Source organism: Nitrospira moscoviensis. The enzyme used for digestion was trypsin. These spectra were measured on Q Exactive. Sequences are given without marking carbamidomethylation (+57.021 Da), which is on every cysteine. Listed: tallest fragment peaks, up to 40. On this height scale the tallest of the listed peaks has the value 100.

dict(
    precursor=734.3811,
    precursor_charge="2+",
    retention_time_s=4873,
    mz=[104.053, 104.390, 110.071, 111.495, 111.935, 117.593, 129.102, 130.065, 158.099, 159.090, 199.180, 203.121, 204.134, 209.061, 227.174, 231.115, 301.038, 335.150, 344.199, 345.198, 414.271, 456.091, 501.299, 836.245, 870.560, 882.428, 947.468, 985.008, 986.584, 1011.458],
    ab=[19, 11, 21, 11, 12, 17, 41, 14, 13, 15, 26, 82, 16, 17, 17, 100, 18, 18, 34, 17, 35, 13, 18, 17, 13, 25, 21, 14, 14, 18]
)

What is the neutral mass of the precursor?
1466.748 Da, which is the difference m/z − 1.00728 multiplied by 2.

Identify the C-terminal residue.
Lysine (K)

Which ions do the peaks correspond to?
[(104.053, "M immonium"), (129.102, "y1-H2O"), (199.180, "int LL-CO"), (203.121, "a2"), (204.134, "y2"), (227.174, "int LL"), (231.115, "b2"), (344.199, "b3"), (414.271, "y4"), (501.299, "y5"), (882.428, "y8")]

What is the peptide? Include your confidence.
  MVLLEFSM[+15.9949]SPLGK | 0.99

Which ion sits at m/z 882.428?
The ion at m/z 882.428 is y8, corresponding to the last 8 residues (FSMSPLGK), charge 1+.